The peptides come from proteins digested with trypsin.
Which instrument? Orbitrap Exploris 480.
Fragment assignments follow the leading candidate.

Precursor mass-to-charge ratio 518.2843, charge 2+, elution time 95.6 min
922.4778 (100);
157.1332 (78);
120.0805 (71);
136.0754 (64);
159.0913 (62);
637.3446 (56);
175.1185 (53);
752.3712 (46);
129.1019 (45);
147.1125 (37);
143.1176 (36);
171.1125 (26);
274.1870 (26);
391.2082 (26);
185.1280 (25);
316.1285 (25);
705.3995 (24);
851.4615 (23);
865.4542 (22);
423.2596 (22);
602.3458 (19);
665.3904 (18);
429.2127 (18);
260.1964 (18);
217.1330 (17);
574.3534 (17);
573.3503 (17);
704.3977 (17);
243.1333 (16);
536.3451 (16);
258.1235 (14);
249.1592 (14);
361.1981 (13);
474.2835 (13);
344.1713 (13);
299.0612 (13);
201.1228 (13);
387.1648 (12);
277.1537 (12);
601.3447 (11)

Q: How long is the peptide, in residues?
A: The peptide has 8 residues.

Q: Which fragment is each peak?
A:
mz,ion
175.1185,y1
361.1981,y2
474.2835,y3
637.3446,y4
752.3712,y5
865.4542,y6
922.4778,y7
171.1125,b2
344.1713,y2-NH3
143.1176,a2
249.1592,internal-YL-CO
277.1537,internal-YL
136.0754,imm(Y)
159.0913,imm(W)

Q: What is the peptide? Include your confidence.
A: IGLDYLWR (0.99)

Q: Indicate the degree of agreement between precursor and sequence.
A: theoretical_mz=518.2847; error=-0.8 ppm.

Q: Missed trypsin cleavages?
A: No, none.

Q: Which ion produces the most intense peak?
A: m/z 922.4778 = y7; the last 7 residues (GLDYLWR), charge 1+.

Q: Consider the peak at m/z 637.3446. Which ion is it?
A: The peak at m/z 637.3446 is the ion y4, which here means the last 4 residues (YLWR), charge 1+.